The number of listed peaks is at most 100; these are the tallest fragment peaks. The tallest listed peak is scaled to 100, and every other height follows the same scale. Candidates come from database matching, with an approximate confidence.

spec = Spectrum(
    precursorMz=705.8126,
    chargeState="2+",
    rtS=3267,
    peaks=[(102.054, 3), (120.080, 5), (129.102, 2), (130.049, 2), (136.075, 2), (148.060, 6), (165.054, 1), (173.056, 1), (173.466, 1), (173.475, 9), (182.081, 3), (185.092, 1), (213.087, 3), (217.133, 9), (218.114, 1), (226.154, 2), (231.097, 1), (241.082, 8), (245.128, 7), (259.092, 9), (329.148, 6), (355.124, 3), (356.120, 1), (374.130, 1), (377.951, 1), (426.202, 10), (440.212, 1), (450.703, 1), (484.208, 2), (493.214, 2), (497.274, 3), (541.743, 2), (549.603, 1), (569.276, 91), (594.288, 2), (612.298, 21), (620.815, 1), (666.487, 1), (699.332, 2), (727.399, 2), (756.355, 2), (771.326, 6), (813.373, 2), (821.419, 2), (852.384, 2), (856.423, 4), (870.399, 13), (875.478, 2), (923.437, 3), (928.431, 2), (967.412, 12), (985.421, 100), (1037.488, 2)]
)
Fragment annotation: 182.081 -> y1 +Y, 329.148 -> y2 +F, 426.202 -> y3 +P, 1037.488 -> y9, 173.056 -> b2 +DG, 374.130 -> b5 +GGS, 771.326 -> b9, 870.399 -> b10 +V, 985.421 -> b11 +D, 493.214 -> b11^2+, 541.743 -> b12^2+ +P, 356.120 -> b5-H2O, 852.384 -> b10-H2O, 967.412 -> b11-H2O, 484.208 -> b11-H2O^2+, 185.092 -> int. SP, 213.087 -> int. DP, 217.133 -> int. PF-CO, 226.154 -> int. PK, 245.128 -> int. PF, 497.274 -> int. PKGDV, 612.298 -> int. PKGDVD, 120.080 -> immonium F, 136.075 -> immonium Y
Likeliest peptide: DGGGSPKGDVDPFY (confidence 0.99)
Precursor mass error: +0.5 ppm; Share of listed intensity explained: 57%; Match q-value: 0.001; From protein: Sodium/potassium-transporting ATPase subunit gamma (FXYD2, P54710); Position in protein: 7-20; Protein's organism: Homo sapiens; Order not shown by the fragments: D1-G2, G3-S5, P6-D9

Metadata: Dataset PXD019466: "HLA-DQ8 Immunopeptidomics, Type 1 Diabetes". Sample from Homo sapiens. Sample details: material: B lymphoblastoid cells (EBV-transformed), HLA-DQ8 immunopurified peptides; extract: anti-HLA-DQ immunoaffinity, acid elution. The spectra come from peptides that were not subjected to protease digestion. The mass spectrometer used for acquisition was Orbitrap Fusion.